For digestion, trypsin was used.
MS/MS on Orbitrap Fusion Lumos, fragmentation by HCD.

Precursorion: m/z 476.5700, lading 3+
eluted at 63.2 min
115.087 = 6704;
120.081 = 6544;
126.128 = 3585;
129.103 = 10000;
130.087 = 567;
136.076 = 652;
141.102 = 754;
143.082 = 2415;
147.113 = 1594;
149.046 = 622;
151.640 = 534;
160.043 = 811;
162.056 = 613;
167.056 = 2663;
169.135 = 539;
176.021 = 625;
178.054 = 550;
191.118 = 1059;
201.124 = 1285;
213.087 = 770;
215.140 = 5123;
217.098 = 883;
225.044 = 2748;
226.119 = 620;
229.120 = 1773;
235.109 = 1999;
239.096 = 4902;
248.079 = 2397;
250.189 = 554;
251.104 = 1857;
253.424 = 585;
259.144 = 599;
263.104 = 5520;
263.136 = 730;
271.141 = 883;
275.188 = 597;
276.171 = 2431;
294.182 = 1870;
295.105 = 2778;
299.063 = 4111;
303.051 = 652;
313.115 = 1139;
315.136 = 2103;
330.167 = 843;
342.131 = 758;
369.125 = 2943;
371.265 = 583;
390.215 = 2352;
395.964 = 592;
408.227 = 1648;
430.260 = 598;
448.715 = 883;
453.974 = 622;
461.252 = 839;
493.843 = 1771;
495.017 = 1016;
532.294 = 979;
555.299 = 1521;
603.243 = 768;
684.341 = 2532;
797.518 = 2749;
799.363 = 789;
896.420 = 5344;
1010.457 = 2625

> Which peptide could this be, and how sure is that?
AAFKNPDEFNFK (0.99)

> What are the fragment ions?
129.103 [y1-H2O] | 115.087 [a2] | 120.081 [imm. F] | 896.420 [y7] | 1010.457 [y8] | 684.341 [y5] | 276.171 [y2-H2O] | 143.082 [b2] | 390.215 [y3-H2O] | 294.182 [y2] | 408.227 [y3] | 147.113 [y1] | 555.299 [y4] | 532.294 [b5] | 448.715 [y7++] | 461.252 [int. AFKN] | 799.363 [y6] | 603.243 [int. PDEFN] | 342.131 [int. PDE] | 130.087 [y1-NH3]

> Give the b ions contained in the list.
b2 and b5.

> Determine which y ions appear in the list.
y1, y2, y3, y4, y5, y6, y7 and y8.